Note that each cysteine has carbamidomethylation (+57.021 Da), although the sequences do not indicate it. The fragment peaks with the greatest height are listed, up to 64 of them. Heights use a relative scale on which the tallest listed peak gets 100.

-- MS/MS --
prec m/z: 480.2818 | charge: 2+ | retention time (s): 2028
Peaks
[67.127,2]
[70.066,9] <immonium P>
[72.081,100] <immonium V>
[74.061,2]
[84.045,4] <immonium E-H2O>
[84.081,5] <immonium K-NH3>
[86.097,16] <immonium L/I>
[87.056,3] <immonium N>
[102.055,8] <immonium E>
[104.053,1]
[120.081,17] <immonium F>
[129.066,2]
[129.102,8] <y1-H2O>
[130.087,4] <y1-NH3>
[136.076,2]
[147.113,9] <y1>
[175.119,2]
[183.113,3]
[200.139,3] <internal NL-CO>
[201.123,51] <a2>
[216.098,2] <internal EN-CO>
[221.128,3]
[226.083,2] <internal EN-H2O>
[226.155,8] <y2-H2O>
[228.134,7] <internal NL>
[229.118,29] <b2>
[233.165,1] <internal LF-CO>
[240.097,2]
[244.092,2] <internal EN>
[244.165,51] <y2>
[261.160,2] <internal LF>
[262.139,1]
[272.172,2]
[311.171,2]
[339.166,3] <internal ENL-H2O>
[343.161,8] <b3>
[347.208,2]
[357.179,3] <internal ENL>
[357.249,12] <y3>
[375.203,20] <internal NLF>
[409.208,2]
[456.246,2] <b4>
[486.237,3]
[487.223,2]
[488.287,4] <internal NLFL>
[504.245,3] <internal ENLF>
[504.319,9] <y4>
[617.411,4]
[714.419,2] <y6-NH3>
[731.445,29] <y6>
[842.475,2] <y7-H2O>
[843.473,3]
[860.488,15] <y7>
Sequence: VENLFLPK
Match probability: 50%
Not ruled out: VENIFLPK (50%)
Observed mass: 958.549 Da

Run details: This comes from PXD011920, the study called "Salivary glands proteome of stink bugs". Cleaved with trypsin. The data come from Q Exactive Plus.